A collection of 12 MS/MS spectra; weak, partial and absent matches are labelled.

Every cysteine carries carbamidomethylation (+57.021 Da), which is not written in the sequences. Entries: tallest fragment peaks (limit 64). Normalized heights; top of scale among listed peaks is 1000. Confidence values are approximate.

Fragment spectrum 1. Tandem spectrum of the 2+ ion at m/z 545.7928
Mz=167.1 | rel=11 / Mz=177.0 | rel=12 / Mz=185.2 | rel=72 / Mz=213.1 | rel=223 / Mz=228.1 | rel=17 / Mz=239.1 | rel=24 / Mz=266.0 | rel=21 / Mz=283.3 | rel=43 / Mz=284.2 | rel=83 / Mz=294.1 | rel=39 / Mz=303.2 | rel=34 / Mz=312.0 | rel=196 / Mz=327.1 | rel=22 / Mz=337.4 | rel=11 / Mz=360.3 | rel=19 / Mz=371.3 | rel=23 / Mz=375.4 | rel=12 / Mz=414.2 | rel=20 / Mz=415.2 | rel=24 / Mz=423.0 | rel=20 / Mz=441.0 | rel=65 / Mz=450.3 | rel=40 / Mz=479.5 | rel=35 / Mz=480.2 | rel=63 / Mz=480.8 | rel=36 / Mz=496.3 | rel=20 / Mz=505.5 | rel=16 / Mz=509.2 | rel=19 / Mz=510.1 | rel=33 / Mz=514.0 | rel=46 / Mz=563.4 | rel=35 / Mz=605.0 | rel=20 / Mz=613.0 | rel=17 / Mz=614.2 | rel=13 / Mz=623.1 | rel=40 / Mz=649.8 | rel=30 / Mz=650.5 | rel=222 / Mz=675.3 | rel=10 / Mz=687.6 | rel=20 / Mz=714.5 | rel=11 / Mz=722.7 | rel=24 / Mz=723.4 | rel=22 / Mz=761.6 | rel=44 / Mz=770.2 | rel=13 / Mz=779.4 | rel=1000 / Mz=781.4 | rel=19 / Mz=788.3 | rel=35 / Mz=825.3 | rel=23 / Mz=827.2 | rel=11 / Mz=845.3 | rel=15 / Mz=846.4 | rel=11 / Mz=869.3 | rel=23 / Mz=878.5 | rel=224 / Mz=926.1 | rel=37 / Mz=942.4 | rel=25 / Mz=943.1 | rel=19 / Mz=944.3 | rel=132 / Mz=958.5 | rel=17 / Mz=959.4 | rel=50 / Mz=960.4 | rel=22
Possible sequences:
  [Delta:H(2)C(2)]-DAVESIFGVK: 0.85
  other: 0.15
Organism: Bacillus subtilis | Neutral mass: 1089.571 Da
Labelled peaks:
185.2 → a2+
213.1 → b2+
284.2 → a3+
294.1 → b3-H2O+
303.2 → y3+
312.0 → b3+
441.0 → b4+
450.3 → y4+
510.1 → b5-H2O+
563.4 → y5+
623.1 → b6-H2O+
650.5 → y6+
779.4 → y7+
788.3 → b7+
878.5 → y8+
944.3 → b9+

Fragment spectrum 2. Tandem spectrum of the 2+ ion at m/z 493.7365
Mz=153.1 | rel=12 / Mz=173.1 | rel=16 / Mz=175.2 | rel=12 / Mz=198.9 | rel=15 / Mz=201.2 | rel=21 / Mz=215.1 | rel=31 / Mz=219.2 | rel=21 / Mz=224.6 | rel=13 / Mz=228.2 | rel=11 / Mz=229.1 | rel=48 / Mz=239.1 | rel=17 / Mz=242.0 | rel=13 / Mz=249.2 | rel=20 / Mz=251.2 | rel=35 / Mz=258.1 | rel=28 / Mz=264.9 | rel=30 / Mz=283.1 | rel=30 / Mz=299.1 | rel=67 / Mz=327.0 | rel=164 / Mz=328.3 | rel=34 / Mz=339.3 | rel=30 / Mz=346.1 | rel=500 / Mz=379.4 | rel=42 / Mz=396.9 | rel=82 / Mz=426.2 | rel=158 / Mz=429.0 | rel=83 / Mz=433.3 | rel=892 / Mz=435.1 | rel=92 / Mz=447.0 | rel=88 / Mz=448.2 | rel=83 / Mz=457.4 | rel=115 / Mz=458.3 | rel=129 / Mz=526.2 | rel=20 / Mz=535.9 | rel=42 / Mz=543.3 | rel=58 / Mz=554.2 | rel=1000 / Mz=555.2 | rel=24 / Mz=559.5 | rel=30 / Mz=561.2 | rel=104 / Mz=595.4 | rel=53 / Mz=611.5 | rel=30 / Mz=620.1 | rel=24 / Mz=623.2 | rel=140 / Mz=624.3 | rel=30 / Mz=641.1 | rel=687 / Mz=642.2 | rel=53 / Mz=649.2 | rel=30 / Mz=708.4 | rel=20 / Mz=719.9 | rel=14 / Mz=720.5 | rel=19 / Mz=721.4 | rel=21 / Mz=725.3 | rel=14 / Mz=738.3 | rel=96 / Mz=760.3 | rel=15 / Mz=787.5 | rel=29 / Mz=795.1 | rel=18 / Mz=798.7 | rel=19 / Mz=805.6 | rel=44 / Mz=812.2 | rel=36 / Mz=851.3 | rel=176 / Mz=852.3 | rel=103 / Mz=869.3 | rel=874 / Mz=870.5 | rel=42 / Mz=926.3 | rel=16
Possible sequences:
  YYVQSPMV: 0.99
Organism: Bacillus subtilis | Neutral mass: 985.458 Da
Labelled peaks:
299.1 → a2+
327.0 → b2+
346.1 → y3+
426.2 → b3+
433.3 → y4+
526.2 → a4+
543.3 → y5-H2O+
554.2 → b4+
555.2 → b4+ iso1
561.2 → y5+
623.2 → b5-H2O+
641.1 → b5+
738.3 → b6+
851.3 → b7-H2O+
869.3 → b7+
870.5 → b7+ iso1

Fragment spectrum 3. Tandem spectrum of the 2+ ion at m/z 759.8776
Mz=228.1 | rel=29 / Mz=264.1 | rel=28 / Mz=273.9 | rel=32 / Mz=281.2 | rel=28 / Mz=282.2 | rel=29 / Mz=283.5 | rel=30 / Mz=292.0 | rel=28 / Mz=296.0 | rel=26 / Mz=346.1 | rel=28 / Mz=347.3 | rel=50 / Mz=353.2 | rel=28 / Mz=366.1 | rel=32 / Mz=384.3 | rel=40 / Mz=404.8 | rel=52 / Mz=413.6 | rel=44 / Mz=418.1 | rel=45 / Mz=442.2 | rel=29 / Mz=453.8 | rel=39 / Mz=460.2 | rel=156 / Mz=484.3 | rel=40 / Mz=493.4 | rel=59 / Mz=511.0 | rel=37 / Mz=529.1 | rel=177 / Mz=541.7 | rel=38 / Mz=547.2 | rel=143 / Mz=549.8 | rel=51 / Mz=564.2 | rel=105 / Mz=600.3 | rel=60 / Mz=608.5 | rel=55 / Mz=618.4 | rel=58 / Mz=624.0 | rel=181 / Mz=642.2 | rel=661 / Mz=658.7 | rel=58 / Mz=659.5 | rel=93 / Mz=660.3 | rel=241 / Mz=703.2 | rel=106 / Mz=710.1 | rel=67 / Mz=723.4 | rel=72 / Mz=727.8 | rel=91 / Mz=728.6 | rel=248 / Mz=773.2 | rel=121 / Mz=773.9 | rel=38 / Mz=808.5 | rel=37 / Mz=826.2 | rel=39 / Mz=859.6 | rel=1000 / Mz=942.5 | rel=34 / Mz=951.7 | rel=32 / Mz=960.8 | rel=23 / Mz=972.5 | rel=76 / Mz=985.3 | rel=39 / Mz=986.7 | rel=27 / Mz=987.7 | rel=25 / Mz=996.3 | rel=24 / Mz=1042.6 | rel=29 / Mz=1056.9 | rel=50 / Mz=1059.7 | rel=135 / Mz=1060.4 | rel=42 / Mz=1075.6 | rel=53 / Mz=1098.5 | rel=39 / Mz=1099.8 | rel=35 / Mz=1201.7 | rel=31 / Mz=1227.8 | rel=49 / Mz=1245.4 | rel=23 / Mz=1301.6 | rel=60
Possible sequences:
  [Acetyl]-ACGESIIPTTTGAAK: 0.90
Organism: Bacillus subtilis | Neutral mass: 1517.741 Da
Labelled peaks:
346.1 → y4+
442.2 → b4-H2O+
460.2 → b4+
529.1 → b5-H2O+
547.2 → b5+
642.2 → b6-H2O+
660.3 → b6+
703.2 → y14++
728.6 → y8-H2O+
773.2 → b7+
859.6 → y9+
972.5 → y10+
1042.6 → y11-NH3+
1059.7 → y11+
1227.8 → y13-H2O+
1301.6 → b13+

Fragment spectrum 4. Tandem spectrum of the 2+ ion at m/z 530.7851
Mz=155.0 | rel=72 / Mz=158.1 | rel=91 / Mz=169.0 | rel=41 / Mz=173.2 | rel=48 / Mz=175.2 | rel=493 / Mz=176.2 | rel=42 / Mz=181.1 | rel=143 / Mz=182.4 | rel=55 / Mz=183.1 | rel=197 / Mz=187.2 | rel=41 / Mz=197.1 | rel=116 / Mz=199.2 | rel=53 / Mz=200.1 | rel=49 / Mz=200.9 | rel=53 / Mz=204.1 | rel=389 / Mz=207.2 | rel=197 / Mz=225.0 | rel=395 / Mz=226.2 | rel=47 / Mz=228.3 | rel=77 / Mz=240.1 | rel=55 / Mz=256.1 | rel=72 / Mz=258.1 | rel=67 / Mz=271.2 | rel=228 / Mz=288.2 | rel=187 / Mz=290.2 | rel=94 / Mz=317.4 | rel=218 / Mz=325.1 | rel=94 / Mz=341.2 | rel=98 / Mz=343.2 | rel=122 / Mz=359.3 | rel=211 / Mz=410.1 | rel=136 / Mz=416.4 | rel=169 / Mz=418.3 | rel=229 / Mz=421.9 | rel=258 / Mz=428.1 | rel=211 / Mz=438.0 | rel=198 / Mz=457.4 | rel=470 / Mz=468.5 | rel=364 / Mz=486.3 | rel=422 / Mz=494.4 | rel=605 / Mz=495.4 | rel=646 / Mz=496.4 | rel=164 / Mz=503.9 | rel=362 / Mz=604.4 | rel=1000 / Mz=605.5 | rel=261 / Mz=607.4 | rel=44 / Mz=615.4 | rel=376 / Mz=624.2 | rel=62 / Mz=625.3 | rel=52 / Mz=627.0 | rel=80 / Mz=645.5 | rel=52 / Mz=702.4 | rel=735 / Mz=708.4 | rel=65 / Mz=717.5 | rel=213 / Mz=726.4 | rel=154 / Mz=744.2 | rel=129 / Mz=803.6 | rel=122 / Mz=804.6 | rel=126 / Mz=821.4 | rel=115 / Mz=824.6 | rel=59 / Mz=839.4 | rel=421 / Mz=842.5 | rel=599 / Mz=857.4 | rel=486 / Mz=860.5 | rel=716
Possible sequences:
  [Acetyl]-SAGTSAQVLGK: 0.85
  other: 0.15
Organism: Bacillus subtilis | Neutral mass: 1059.556 Da
Labelled peaks:
173.2 → a2+
183.1 → b2-H2O+
187.2 → y2-NH3+
204.1 → y2+
240.1 → b3-H2O+
258.1 → b3+
317.4 → y3+
341.2 → b4-H2O+
359.3 → b4+
416.4 → y4+
428.1 → b5-H2O+
615.4 → y6+
702.4 → y7+
726.4 → b8-H2O+
803.6 → y8+
857.4 → b9+
860.5 → y9+

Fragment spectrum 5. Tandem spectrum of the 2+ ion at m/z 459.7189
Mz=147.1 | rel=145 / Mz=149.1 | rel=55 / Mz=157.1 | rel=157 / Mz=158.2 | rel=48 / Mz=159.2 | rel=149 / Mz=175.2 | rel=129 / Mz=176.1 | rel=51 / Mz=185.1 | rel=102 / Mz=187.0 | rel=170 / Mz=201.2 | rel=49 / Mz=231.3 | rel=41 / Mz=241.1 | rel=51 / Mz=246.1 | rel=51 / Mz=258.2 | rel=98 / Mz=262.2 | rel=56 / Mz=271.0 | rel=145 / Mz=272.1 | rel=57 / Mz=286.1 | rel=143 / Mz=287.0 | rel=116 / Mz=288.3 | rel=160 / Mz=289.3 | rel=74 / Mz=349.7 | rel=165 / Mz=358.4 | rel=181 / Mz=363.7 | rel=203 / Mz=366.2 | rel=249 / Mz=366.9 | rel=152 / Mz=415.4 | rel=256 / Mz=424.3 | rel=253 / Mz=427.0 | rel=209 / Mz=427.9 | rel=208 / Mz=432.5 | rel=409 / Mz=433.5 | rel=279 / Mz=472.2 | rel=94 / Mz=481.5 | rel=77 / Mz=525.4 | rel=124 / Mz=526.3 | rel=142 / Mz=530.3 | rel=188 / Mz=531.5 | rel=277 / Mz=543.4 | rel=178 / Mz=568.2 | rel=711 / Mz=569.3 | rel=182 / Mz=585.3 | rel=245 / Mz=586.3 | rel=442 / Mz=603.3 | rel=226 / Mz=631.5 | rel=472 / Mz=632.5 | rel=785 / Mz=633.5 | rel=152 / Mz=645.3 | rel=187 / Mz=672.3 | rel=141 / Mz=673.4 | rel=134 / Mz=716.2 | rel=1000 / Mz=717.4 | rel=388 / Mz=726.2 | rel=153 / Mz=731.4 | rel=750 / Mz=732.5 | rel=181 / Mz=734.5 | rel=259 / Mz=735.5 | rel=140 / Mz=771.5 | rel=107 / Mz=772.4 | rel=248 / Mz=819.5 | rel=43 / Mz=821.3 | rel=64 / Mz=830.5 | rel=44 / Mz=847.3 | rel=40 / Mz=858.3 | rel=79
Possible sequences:
  [Acetyl]-DQWNSVK: 0.90
Organism: Bacillus subtilis | Neutral mass: 917.423 Da
Labelled peaks:
147.1 → y1+
159.2 → imm(W)
246.1 → y2+
258.2 → a2+
286.1 → b2+
472.2 → b3+
568.2 → b4-H2O+
569.3 → b4-H2O+ iso1
586.3 → b4+
772.4 → b6+

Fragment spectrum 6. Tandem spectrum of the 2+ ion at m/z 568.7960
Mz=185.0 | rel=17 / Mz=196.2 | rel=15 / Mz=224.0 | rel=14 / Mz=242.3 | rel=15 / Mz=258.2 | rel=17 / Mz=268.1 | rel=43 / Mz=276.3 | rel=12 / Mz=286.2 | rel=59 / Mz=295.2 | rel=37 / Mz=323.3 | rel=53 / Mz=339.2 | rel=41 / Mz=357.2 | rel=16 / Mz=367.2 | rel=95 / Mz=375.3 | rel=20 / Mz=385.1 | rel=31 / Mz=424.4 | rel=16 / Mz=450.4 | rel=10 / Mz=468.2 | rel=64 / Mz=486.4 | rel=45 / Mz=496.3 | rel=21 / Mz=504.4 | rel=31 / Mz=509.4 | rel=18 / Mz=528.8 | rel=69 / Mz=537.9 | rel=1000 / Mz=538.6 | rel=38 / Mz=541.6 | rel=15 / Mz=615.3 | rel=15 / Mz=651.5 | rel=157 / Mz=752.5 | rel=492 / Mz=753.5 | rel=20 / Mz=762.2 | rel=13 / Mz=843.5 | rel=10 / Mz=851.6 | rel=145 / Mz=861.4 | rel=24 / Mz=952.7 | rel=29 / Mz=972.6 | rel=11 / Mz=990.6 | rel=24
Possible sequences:
  [Delta:H(2)C(2)]-TGTVTFEVEK: 0.85
  other: 0.15
Organism: Bacillus subtilis | Neutral mass: 1135.577 Da
Labelled peaks:
268.1 → b3-H2O+
286.2 → b3+
367.2 → b4-H2O+
375.3 → y3+
385.1 → b4+
504.4 → y4+
651.5 → y5+
752.5 → y6+
753.5 → y6+ iso1
851.6 → y7+
861.4 → b8+
952.7 → y8+
990.6 → b9+

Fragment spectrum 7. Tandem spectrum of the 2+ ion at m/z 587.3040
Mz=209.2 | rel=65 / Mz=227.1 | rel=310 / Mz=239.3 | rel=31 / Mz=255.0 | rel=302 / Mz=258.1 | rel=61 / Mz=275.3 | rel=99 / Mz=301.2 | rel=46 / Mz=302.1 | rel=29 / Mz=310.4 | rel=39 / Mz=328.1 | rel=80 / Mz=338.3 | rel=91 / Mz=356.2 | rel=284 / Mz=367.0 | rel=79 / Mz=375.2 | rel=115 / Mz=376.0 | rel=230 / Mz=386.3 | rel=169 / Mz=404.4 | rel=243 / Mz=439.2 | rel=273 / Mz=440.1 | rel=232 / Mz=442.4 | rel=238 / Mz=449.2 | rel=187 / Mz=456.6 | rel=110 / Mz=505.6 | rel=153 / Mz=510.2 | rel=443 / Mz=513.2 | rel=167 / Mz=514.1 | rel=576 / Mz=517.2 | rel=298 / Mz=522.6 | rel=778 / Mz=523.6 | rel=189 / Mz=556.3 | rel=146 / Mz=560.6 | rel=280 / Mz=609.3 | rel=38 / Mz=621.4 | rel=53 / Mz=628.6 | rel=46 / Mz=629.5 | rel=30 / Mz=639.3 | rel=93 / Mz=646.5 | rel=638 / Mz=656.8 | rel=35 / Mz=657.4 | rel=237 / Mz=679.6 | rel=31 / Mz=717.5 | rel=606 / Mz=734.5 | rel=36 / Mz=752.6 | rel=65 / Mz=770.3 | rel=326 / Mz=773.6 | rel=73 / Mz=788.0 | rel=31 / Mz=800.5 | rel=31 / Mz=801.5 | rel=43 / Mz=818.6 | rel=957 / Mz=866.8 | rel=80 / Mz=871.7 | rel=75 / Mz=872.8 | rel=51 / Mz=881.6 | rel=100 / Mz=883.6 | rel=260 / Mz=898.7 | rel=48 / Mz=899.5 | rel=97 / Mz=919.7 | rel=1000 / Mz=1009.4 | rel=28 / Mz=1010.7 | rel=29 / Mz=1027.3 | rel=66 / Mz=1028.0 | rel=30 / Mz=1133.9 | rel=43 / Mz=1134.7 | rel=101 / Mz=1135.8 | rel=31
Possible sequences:
  [Delta:H(2)C(2)]-DLTTAEIEQK: 0.85
  other: 0.15
Organism: Bacillus subtilis | Neutral mass: 1172.593 Da
Labelled peaks:
227.1 → a2+
255.0 → b2+
258.1 → y2-NH3+
275.3 → y2+
338.3 → b3-H2O+
356.2 → b3+
386.3 → y3-H2O+
404.4 → y3+
439.2 → b4-H2O+
517.2 → y4+ or y9++
628.6 → y5-H2O+
639.3 → b6-H2O+
646.5 → y5+
657.4 → b6+
717.5 → y6+
752.6 → b7-H2O+
770.3 → b7+
800.5 → y7-H2O+
801.5 → y7-NH3+
818.6 → y7+
881.6 → b8-H2O+
899.5 → b8+
919.7 → y8+

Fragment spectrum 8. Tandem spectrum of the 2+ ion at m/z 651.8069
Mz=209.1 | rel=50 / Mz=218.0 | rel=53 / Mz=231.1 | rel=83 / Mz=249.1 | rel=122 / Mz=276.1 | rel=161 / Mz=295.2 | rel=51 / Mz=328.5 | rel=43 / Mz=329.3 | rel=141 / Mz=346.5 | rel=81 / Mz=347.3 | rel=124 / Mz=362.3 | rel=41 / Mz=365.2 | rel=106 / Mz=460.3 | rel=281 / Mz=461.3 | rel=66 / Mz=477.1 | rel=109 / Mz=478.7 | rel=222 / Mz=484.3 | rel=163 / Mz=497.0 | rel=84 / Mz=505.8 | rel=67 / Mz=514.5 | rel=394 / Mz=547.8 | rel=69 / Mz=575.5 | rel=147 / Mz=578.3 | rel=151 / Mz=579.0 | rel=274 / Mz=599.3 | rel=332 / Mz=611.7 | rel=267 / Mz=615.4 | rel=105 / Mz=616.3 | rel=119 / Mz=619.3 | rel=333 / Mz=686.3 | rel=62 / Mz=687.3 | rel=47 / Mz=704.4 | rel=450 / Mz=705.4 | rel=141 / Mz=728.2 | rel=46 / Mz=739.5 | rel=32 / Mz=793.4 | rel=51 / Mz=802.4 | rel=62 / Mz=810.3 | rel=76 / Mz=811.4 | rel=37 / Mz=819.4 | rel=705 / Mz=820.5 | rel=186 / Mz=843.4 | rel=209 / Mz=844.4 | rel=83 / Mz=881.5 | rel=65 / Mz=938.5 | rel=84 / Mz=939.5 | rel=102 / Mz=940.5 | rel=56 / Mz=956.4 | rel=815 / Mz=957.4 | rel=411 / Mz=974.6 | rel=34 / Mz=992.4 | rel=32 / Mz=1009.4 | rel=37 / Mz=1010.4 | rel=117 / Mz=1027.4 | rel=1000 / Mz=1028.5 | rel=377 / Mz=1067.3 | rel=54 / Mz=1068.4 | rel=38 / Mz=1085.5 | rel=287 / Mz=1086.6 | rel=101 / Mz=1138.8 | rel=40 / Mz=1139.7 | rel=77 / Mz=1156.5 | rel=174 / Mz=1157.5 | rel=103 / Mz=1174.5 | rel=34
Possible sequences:
  FKAHDENN[Deamidated]QAK: 0.70
  FKAHDEN[Deamidated]NQAK: 0.30
Organism: Bacillus subtilis | Neutral mass: 1301.599 Da
Labelled peaks (first sequence):
276.1 → b2+
329.3 → b3-H2O+ or y3-NH3+
347.3 → b3+
461.3 → y4+
478.7 → y8++
484.3 → b4+
514.5 → y9++
578.3 → y10++
599.3 → b5+
686.3 → y6-H2O+
704.4 → y6+
705.4 → y6+ iso1
728.2 → b6+
802.4 → y7-NH3+
819.4 → y7+
820.5 → y7+ iso1
938.5 → y8-H2O+
939.5 → b8-H2O+ or y8-NH3+
956.4 → y8+
1009.4 → y9-H2O+
1010.4 → y9-NH3+
1027.4 → y9+
1028.5 → y9+ iso1
1085.5 → b9+
1086.6 → b9+ iso1
1156.5 → b10+
1157.5 → b10+ iso1

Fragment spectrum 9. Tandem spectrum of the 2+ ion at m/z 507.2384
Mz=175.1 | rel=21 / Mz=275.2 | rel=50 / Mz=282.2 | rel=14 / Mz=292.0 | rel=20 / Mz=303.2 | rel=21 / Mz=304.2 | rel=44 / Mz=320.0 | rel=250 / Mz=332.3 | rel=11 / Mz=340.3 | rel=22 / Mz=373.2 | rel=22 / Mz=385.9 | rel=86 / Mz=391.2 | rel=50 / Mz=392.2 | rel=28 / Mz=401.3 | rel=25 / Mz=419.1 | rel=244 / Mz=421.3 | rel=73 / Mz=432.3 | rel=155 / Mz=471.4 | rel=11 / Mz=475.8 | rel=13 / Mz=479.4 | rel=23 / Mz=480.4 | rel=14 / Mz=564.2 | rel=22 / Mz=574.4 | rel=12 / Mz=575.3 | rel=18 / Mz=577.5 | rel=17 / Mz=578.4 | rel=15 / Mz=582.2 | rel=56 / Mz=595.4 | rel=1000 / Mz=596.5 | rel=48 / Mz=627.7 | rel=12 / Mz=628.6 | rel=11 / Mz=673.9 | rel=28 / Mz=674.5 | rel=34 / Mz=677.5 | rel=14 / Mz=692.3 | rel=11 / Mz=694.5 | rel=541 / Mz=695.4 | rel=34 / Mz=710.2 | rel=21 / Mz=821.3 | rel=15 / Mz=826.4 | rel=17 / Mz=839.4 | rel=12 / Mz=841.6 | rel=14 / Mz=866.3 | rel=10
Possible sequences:
  DGFVYQQ[Deamidated]R: 0.98
Organism: Bacillus subtilis | Neutral mass: 1012.462 Da
Labelled peaks:
175.1 → y1+
292.0 → a3+
304.2 → y2+
320.0 → b3+
391.2 → a4+
401.3 → b4-H2O+
419.1 → b4+
421.3 → y6++
432.3 → y3+
564.2 → b5-H2O+
582.2 → b5+
595.4 → y4+
596.5 → y4+ iso1
694.5 → y5+
695.4 → y5+ iso1
710.2 → b6+

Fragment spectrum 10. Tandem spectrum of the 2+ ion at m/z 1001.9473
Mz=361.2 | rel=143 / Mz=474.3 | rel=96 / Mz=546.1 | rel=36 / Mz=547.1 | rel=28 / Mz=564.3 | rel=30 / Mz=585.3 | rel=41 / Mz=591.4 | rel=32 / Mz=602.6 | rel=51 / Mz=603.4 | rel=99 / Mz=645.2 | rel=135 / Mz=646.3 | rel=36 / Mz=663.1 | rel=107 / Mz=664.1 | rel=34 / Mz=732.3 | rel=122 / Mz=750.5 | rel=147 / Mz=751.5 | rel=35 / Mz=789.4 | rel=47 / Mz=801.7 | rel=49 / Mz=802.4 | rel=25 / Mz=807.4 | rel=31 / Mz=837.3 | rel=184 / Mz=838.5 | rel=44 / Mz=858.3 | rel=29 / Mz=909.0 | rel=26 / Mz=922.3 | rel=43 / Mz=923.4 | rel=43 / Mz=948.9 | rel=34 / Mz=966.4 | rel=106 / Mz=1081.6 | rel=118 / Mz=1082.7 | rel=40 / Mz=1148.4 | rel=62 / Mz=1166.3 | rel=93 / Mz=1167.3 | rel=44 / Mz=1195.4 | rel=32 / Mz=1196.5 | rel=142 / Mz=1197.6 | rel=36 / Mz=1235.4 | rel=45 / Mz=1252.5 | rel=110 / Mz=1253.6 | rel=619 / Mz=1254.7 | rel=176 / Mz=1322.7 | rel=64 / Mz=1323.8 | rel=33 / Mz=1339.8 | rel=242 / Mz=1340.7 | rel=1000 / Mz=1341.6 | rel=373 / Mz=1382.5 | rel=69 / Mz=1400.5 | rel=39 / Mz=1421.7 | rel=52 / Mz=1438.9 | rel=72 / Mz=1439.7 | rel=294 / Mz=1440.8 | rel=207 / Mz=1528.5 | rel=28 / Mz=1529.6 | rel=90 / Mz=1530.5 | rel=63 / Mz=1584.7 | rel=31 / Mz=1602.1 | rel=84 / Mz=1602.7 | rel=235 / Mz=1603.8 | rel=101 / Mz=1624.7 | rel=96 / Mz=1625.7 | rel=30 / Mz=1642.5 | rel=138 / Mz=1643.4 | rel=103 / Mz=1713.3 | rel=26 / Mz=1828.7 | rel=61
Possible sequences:
  GETIYVSGDDESFQ[Deamidated]IADR: 0.98
Organism: Bacillus subtilis | Neutral mass: 2001.880 Da
Labelled peaks:
361.2 → y3+
474.3 → y4+
564.3 → b5+
585.3 → y5-H2O+
603.4 → y5+
732.3 → b7-H2O+ or y6-H2O+
750.5 → y6+ or b7+
789.4 → b8-H2O+
807.4 → b8+
909.0 → y16++
966.4 → y8+
1081.6 → y9+
1082.7 → y9+ iso1
1148.4 → b11-H2O+
1196.5 → y10+
1197.6 → y10+ iso1
1253.6 → y11+
1254.7 → y11+ iso1
1322.7 → y12-H2O+
1323.8 → y12-H2O+ iso1
1340.7 → y12+
1341.6 → y12+ iso1
1400.5 → b13+
1421.7 → y13-H2O+
1439.7 → y13+
1440.8 → y13+ iso1
1529.6 → b14+
1530.5 → b14+ iso1
1584.7 → y14-H2O+
1602.7 → y14+
1603.8 → y14+ iso1
1624.7 → b15-H2O+

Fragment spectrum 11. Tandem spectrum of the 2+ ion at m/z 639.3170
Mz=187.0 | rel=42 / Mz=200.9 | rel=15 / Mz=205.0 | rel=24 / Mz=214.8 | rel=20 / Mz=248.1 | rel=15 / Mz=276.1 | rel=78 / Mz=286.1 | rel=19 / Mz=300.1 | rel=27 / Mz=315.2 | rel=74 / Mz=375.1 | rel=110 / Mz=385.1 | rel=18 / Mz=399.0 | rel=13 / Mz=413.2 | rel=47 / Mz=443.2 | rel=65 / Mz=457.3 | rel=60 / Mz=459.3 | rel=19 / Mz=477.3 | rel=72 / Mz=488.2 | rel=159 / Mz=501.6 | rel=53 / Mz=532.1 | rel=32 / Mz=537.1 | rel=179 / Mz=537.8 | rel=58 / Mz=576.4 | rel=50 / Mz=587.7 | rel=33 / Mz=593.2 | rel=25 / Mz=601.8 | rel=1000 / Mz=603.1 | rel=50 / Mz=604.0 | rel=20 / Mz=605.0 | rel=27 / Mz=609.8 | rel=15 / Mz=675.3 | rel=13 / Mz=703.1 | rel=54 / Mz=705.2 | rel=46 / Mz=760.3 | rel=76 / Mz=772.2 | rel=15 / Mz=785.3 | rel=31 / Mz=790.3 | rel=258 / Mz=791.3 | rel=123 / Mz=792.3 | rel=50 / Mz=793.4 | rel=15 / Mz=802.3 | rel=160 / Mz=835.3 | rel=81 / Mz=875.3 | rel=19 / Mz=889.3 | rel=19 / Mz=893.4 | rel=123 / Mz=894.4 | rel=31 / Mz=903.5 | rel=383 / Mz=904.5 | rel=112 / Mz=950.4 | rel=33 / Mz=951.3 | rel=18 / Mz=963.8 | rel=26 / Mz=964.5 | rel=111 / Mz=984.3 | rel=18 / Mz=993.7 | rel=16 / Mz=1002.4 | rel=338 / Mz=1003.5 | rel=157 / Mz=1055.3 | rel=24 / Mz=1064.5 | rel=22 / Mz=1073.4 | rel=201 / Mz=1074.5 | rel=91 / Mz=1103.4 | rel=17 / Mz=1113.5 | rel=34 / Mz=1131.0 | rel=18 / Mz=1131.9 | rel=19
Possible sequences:
  VVEDPSYIVAEG: 0.99
Organism: Bacillus subtilis | Neutral mass: 1276.619 Da
Labelled peaks:
187.0 → y2-H2O+
205.0 → y2+
276.1 → y3+
300.1 → a3+
375.1 → y4+
443.2 → b4+
488.2 → y5+
790.3 → b7+
791.3 → b7+ iso1
835.3 → y8+
903.5 → b8+
904.5 → b8+ iso1
950.4 → y9+
951.3 → y9+ iso1
1002.4 → b9+
1003.5 → b9+ iso1
1073.4 → b10+
1074.5 → b10+ iso1

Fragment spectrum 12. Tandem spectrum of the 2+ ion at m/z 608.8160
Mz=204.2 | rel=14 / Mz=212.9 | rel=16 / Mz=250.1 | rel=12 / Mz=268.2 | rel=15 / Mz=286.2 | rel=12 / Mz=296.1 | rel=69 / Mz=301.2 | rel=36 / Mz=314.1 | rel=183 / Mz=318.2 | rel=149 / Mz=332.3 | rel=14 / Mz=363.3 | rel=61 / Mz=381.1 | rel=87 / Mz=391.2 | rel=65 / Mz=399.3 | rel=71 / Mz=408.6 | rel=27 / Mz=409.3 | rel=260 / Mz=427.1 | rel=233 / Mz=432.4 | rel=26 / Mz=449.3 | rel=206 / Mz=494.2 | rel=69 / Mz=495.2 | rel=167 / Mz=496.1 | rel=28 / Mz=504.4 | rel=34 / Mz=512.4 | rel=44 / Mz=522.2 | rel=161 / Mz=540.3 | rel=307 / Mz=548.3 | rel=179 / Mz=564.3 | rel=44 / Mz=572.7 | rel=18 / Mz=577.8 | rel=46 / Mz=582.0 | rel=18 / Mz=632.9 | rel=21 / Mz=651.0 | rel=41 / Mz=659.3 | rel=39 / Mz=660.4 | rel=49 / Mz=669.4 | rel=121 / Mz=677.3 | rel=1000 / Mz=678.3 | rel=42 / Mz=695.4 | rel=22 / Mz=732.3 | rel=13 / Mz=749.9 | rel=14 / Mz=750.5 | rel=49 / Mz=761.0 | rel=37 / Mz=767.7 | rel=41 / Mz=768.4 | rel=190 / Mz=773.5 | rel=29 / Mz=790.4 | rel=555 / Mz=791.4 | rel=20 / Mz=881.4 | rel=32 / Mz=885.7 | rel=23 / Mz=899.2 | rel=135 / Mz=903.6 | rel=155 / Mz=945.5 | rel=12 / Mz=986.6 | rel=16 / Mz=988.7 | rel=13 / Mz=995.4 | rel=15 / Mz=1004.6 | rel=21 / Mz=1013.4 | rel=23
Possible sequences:
  [Delta:H(2)C(2)]-EGTLIEVMNGK: 0.90
Organism: Bacillus subtilis | Neutral mass: 1215.617 Da
Labelled peaks:
296.1 → b3-H2O+
314.1 → b3+
318.2 → y3+
399.3 → a4+
409.3 → b4-H2O+
427.1 → b4+
449.3 → y4+
522.2 → b5-H2O+
540.3 → b5+
548.3 → y5+
659.3 → y6-H2O+
669.4 → b6+
677.3 → y6+
678.3 → y6+ iso1
750.5 → b7-H2O+
768.4 → b7+
790.4 → y7+
791.4 → y7+ iso1
881.4 → b8-H2O+
903.6 → y8+
1004.6 → y9+
1013.4 → b9+

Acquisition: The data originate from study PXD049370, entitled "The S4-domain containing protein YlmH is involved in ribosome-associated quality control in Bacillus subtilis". Biological source: Bacillus subtilis subsp. subtilis str. 168. The study looks for new ribosome rescue factors in Bacillus subtilis and identifies YlmH as a ribosome-associated quality control factor. Proteomics of anti-FLAG pull-downs (YlmH-FLAG, other tagged proteins and an untagged control) confirmed that YlmH co-purifies with 50S ribosomal subunit proteins. The protein sample was treated with trypsin for digestion. Mass spectrometer used: Q Exactive Plus. The fragment scans are low resolution (about ±0.5 m/z).